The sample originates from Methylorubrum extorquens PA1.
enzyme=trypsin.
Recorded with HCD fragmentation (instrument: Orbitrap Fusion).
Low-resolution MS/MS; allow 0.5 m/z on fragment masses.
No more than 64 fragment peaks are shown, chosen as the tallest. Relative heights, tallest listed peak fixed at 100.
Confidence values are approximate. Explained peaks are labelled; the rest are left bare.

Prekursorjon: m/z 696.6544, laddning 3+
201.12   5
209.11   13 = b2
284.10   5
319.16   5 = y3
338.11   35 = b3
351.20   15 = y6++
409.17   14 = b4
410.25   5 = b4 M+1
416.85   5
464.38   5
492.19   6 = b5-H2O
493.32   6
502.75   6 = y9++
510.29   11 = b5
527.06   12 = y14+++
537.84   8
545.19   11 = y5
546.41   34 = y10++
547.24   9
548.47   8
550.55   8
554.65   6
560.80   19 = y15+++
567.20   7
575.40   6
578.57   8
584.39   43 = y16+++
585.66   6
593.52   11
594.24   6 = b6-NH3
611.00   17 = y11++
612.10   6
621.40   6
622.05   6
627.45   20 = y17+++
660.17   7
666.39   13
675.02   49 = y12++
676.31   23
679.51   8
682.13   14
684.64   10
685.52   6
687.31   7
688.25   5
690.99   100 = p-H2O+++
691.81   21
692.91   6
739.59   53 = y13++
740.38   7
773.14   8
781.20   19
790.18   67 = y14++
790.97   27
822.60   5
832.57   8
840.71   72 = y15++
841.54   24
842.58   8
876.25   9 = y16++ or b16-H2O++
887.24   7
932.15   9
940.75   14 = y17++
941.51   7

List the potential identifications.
{"(pyro)-QPEATTEKESSSERPEGSR": "secure, 99%"}

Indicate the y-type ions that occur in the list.
y3, y5, y6, y9, y10, y11, y12, y13, y14, y15, y16 and y17.